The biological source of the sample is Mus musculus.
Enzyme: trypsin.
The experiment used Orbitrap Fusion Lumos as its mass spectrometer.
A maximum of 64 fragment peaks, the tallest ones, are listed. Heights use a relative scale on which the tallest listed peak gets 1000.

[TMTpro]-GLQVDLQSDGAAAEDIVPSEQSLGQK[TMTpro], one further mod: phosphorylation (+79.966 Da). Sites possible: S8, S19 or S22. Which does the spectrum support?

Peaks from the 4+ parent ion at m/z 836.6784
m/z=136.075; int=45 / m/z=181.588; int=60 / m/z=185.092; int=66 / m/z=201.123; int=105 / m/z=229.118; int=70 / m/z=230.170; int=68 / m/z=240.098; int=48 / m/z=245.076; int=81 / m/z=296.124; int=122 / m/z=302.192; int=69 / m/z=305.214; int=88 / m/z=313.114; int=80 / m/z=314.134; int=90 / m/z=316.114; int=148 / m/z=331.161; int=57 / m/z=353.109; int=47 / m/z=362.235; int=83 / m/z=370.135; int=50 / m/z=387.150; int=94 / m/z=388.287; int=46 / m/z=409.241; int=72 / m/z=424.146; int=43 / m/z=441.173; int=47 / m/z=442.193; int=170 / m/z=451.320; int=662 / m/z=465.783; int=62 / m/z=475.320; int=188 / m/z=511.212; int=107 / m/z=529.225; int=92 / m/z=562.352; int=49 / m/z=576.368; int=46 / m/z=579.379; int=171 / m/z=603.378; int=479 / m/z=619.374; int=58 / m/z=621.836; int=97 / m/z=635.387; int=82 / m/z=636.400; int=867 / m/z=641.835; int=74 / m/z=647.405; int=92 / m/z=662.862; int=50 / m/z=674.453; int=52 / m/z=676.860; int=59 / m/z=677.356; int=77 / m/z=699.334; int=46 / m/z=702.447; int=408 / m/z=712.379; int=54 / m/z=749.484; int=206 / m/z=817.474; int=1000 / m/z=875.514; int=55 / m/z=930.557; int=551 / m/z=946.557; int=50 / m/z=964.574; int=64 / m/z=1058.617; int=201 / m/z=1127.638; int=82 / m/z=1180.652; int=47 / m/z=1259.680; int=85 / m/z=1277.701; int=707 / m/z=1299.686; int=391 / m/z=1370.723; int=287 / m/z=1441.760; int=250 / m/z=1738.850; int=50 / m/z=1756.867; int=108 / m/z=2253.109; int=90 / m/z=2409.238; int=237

The modification lies on S8, hence [TMTpro]-GLQVDLQS[Phospho]DGAAAEDIVPSEQSLGQK[TMTpro]. Compatible with y8 at 1180.652 and y9 at 1277.701: S8. Not compatible: S19. Evidence: y6 at 964.574, y8 at 1180.652 and y9 at 1277.701. Fits S8. Does not fit S22.

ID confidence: 0.99
Fragment matches: 185.092 (internal PS), 201.123 (internal SL), 229.118 (internal DL), 245.076 (internal ED), 296.124 (internal PSE-18), 305.214 (whole tag), 314.134 (internal PSE), 316.114 (internal AED), 362.235 (b1), 387.150 (internal AAED), 442.193 (internal PSEQ), 451.320 (y1), 475.320 (b2), 529.225 (internal PSEQS), 562.352 (y2-17), 579.379 (y2), 603.378 (b3), 619.374 (y3-17), 636.400 (y3), 674.453 (a4), 702.447 (b4), 749.484 (y4), 817.474 (b5), 930.557 (b6), 946.557 (y6-18), 964.574 (y6), 1058.617 (b7), 1127.638 (b8-98), 1180.652 (y8), 1259.680 (y9-18), 1277.701 (y9), 1299.686 (b10-98), 1370.723 (b11-98), 1441.760 (b12-98), 1756.867 (b15-98)